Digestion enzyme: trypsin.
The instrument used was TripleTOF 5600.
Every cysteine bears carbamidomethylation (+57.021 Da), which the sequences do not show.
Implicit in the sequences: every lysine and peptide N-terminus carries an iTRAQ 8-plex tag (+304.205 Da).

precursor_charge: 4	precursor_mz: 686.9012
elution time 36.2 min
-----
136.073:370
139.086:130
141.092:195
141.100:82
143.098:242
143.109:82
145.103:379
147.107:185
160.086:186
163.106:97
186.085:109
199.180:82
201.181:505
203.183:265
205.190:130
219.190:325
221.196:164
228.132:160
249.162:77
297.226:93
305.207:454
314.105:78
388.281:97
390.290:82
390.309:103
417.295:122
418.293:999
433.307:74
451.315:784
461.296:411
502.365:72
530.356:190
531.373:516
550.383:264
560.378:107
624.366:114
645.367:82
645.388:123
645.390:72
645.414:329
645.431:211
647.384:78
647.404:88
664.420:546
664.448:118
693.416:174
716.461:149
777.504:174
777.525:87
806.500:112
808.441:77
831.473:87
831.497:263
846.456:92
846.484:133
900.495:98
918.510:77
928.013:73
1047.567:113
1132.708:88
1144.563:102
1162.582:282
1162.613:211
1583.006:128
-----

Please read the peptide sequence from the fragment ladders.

The precursor has m/z 686.9012 and charge 4+, which gives a neutral mass of 2743.576 Da.

y ladder, read from the C-terminal end, beginning with water plus a proton (19.018):
y1 451.315: +432.297 = K(+304.21)
y2 550.383: +99.068 = V
y3 664.420: +114.037 = N
y4 777.504: +113.084 = L/I
y ion 1583.006: +805.502 = a stretch that the mass alone does not identify
Mass difference, last y ion to MH+: 1161.58 = a stretch that the mass alone does not identify

b ladder (N-terminus first), start = proton (1.007):
b1 418.293: +417.286 = L/I with the terminal +304.21
b2 531.373: +113.080 = L/I
b3 645.431: +114.058 = N
b4 716.461: +71.030 = A
b5 831.497: +115.036 = D
b6 918.510: +87.013 = S
b7 1047.567: +129.057 = E
b8 1162.582: +115.015 = D

Result: LLNADSED<805.502>LNVK, incomplete where a mass is shown. Any L could be I.

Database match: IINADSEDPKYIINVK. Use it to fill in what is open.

805.502 Da is PK[iTRAQ8plex]YI, whose residues add up to 805.500.
Calculated mass 2743.589 Da; observed 2743.576 Da.

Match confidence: firm
Matched peaks:
136.073  immonium Y
186.085  int(NA)
228.132  int(IN)
390.309  a1
418.293  b1
433.307  y1-H2O
451.315  y1
502.365  int(PK-CO)
530.356  int(PK)
531.373  b2
550.383  y2
645.388  int(DPK)
645.431  b3
647.404  y3-NH3
664.420  y3
693.416  int(PKY)
716.461  b4
777.504  y4
806.500  int(PKYI)
808.441  int(DPKY)
831.497  b5
846.484  b10²⁺
900.495  b6-H2O
918.510  b6
928.013  b11²⁺
1047.567  b7
1144.563  b8-H2O
1162.582  b8
1583.006  y8